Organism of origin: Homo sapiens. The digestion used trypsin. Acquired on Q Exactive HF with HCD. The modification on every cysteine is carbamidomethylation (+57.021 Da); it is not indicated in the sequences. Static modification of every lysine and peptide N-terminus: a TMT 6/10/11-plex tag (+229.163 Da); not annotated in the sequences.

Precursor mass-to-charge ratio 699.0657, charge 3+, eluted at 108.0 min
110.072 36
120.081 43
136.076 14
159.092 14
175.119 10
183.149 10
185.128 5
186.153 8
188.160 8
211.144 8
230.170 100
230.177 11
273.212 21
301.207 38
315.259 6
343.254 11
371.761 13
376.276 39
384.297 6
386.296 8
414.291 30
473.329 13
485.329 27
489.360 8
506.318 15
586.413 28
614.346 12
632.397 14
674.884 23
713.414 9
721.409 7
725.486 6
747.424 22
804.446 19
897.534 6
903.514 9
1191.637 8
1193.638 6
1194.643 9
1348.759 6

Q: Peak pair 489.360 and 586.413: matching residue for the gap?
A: With a residue mass of 97.053, proline (P) matches the gap of 97.053.

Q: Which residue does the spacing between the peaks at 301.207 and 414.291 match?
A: Spacing 113.084 -> leucine or isoleucine (L/I), residue mass 113.084.

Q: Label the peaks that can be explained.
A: {"376.276": "y_1", "489.360": "y_2", "586.413": "y_3", "371.761": "y_4²⁺", "1348.759": "y_10", "674.884": "y_10²⁺", "301.207": "b_1", "414.291": "b_2", "485.329": "b_3", "632.397": "b_4", "747.424": "b_5", "804.446": "b_6", "903.514": "b_7", "725.486": "y_4-NH3", "897.534": "y_6-NH3", "273.212": "a_1", "386.296": "a_2", "183.149": "int. PL-CO", "185.128": "int. LA", "211.144": "int. PL", "120.081": "imm. F", "230.170": "cleaved tag"}

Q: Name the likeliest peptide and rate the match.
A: ALAFN(+0.98)GVMFGDRPLK
Probability correct: 0.99

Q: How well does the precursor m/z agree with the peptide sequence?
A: Referenced to the computed m/z of 699.0640, the error is +2.4 ppm.

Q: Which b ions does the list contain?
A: b1, b2, b3, b4, b5, b6 and b7.

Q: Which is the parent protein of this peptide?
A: Splicing regulatory glutamine/lysine-rich protein 1 (SREK1, Q8WXA9), residues 122 to 136.